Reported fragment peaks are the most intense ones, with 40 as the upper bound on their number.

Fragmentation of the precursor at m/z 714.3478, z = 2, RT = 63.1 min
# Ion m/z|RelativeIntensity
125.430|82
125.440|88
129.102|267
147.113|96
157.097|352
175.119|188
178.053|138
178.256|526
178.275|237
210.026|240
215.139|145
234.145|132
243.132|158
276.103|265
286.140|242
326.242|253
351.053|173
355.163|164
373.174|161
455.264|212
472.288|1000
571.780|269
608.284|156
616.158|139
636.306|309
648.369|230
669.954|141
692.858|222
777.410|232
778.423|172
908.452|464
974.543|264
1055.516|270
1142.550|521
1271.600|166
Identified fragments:
* 147.113 = y1 +K
* 234.145 = y2 +S
* 648.369 = y7
* 777.410 = y8 +E
* 908.452 = y9 +M
* 1055.516 = y10 +F
* 1142.550 = y11 +S
* 571.780 = y11++
* 1271.600 = y12 +E
* 636.306 = y12++
* 157.097 = b1 +[Carbamyl]-L
* 286.140 = b2 +E
* 373.174 = b3 +S
* 472.288 = y5-H2O
* 355.163 = b3-H2O
* 129.102 = a1
Match: [Carbamyl]-LESFMETGKGASK (80%)
Precursor neutral mass: 1426.681 Da

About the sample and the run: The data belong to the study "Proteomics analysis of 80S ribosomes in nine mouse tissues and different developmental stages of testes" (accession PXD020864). The origin of the sample is Mus musculus. The sample: material: testis; time: adult; extract: 80S ribosome (monosome) proteins. The protein sample was treated with trypsin for digestion. Tandem mass spectra were obtained on Orbitrap Fusion Lumos by means of HCD fragmentation.